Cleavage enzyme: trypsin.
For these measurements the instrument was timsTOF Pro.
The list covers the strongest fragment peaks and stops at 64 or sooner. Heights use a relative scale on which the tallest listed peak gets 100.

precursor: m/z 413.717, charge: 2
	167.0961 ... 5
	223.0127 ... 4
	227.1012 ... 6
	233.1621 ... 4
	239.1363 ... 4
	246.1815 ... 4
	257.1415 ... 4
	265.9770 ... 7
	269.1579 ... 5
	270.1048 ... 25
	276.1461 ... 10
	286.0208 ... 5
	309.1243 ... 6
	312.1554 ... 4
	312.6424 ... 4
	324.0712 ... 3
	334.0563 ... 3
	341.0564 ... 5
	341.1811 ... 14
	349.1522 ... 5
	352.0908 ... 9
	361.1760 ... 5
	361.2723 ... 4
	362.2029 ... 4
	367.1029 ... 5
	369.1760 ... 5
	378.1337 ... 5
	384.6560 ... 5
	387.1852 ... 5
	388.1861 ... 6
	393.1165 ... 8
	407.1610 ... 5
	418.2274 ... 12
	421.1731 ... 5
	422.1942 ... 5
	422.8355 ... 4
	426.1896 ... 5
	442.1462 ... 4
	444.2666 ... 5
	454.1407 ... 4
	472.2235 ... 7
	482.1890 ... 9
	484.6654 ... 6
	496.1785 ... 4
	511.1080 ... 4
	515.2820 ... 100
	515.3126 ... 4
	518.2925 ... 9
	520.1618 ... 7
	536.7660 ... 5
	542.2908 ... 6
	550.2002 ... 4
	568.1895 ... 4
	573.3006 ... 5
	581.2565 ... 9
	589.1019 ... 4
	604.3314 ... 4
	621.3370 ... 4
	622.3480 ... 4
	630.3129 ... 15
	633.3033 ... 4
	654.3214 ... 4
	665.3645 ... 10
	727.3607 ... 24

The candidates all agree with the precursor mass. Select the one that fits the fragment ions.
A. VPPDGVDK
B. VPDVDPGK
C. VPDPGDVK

(C)
Looking at matched b and y ions, we get 3 for A, 4 for B and 7 for C.

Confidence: confident
Assignments:
  246.1815 y2
  418.2274 y4
  515.2820 y5
  630.3129 y6
  727.3607 y7
  312.1554 b3
  581.2565 b6
  369.1760 PGDV internal
  482.1890 PDPGD internal